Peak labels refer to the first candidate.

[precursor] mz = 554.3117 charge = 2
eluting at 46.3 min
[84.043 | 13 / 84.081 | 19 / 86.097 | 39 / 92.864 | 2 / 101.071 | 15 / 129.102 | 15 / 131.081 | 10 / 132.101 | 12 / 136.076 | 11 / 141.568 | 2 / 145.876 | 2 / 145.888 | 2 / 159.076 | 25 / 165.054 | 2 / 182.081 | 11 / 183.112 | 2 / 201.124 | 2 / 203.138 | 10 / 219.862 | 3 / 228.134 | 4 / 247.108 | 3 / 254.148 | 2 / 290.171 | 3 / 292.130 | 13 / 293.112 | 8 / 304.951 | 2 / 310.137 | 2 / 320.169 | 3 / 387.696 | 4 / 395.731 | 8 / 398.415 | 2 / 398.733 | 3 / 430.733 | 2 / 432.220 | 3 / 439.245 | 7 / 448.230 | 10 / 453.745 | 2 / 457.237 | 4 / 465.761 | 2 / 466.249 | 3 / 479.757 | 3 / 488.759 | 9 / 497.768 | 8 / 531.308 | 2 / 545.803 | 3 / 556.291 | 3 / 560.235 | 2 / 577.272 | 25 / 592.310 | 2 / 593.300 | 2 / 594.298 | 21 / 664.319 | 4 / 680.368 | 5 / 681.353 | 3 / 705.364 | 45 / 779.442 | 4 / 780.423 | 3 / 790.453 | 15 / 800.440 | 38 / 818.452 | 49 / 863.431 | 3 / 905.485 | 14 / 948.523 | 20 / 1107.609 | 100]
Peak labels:
- 84.04: immonium E-H2O
- 84.08: immonium K-NH3
- 86.10: immonium L/I
- 101.07: immonium Q
- 131.08: internal-SA-CO
- 132.10: y1
- 136.08: immonium Y
- 159.08: internal-SA
- 183.11: internal-IS-H2O
- 201.12: internal-IS
- 203.14: y2
- 290.17: y3
- 292.13: internal-YQ
- 320.17: b2
- 448.23: b3
- 479.76: b8-H2O^2
- 488.76: b8^2
- 545.80: p-NH3^2
- 577.27: b4
- 705.36: b5
- 790.45: a6
- 800.44: b6-H2O
- 818.45: b6
- 905.49: b7
- 1107.61: p
Top candidate: RYQEKISAL 0.99
Molecular formula: C49H82N14O15; Theoretical neutral mass: 1106.6084 Da; Bond coverage: 7 of 8; Protein: Golgin subfamily B member 1 (GOLGB1, Q14789); Protein's organism: Homo sapiens; Precursor neutral mass: 1106.609 Da; Order taken from the database: R1-Y2

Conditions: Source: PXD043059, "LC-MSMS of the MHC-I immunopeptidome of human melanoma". Sample from Homo sapiens. Sample conditions: extract: MHC class I immunoprecipitated peptides. The samples were not digested with a protease. Note that the instrument was orbitrap.